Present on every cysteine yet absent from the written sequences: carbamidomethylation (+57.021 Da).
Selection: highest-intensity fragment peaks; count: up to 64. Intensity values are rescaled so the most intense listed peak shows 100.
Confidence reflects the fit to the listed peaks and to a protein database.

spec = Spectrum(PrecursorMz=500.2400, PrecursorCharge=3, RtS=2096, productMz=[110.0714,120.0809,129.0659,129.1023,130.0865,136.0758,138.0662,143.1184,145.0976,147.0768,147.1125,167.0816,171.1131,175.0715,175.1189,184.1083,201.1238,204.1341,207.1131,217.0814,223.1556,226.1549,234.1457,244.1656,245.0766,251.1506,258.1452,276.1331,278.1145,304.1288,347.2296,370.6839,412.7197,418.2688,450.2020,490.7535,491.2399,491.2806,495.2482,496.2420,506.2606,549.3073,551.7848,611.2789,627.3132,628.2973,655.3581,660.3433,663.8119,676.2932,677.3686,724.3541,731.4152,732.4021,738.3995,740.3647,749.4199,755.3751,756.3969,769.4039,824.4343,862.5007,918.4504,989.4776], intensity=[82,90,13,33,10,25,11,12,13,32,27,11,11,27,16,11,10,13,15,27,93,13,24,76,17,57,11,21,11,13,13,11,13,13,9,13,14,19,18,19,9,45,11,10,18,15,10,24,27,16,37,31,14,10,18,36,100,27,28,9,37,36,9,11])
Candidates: {"TAAANAAAGAAENAFR with a sodium ion in place of a proton (+21.982 Da) (unlocalised)": "25%", "TVGVFCCGPSSISK": "20%", "another sequence or form": "55%"}
The evidence is split between these peptides.
Precursor neutral mass: 1497.698 Da
Peak annotations for the first candidate: 120.0809 (F immonium); 145.0976 (a(2)); 175.1189 (y(1)); 628.2973 (y(13)++); 663.8119 (y(14)++)

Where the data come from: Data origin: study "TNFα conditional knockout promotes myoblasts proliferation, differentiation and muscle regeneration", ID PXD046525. Source species: Mus musculus. Sample details: material: primary myoblasts; genotype: floxed control (Tnf flox); time: 2 days differentiation; extract: cytoplasmic protein fraction. Proteins were digested with trypsin. The mass spectrometer used was Orbitrap Exploris 480, with HCD as the fragmentation method.